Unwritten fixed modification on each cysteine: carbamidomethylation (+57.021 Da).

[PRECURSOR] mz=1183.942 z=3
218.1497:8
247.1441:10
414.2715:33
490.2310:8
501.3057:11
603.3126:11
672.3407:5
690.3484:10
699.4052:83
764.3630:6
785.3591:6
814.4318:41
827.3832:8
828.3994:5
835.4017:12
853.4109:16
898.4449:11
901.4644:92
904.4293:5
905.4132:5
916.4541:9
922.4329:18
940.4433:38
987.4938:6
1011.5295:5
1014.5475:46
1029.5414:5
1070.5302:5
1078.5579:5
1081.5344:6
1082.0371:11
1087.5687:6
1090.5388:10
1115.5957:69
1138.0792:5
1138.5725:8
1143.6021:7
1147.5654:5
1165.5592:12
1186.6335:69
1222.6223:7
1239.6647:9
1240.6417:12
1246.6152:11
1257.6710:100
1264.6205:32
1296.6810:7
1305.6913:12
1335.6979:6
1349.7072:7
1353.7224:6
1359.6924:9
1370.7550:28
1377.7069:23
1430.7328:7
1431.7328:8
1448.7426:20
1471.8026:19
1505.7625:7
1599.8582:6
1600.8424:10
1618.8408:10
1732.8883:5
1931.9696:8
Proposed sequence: FVIDGASYSPQVLAGLNW(+31.99)QTIAATLSDPTSPVAK
ID confidence: 0.90
Elemental formula: C160H249N39O52
Calculated mass: 3548.8039 Da
Intensity explained: 86%
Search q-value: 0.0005
Source protein: DUF929 domain-containing protein (FEAC_12650, A0A0D8FV04)
Protein positions: 210-243
Organism: Ferrimicrobium acidiphilum
Precursor neutral mass: 3548.804 Da
Matched peaks: 218.1497 = y2+; 247.1441 = b2+; 414.2715 = y4+; 501.3057 = y5+; 603.3126 = b6+; 672.3407 = b7-H2O+; 690.3484 = b7+; 699.4052 = y7+; 814.4318 = y8+; 835.4017 = b8-H2O+; 853.4109 = b8+; 901.4644 = y9+; 922.4329 = b9-H2O+; 940.4433 = b9+; 1014.5475 = y10+; 1078.5579 = y21-NH3++; 1115.5957 = y11+; 1143.6021 = y22++; 1165.5592 = b11+; 1186.6335 = y12+; 1239.6647 = y13-H2O+; 1240.6417 = y13-NH3+; 1246.6152 = b12-H2O+; 1257.6710 = y13+; 1264.6205 = b12+; 1296.6810 = y25-H2O++; 1305.6913 = y25++; 1349.7072 = a13+; 1353.7224 = y14-NH3+; 1359.6924 = b13-H2O+; 1370.7550 = y14+; 1377.7069 = b13+; 1430.7328 = y27++; 1448.7426 = b14+; 1471.8026 = y15+; 1505.7625 = b15+; 1599.8582 = y16+; 1600.8424 = b16-H2O+; 1618.8408 = b16+; 1732.8883 = b17+; 1931.9696 = y18+

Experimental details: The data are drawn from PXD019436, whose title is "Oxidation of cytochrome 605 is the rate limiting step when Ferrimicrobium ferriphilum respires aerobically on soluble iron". The sample under study is from Ferrimicrobium acidiphilum DSM 19497. Conditions of this sample: strain: DSM 19497; material: cells. The digestion used trypsin. The mass spectrometer used was Orbitrap Fusion, with HCD as the fragmentation method.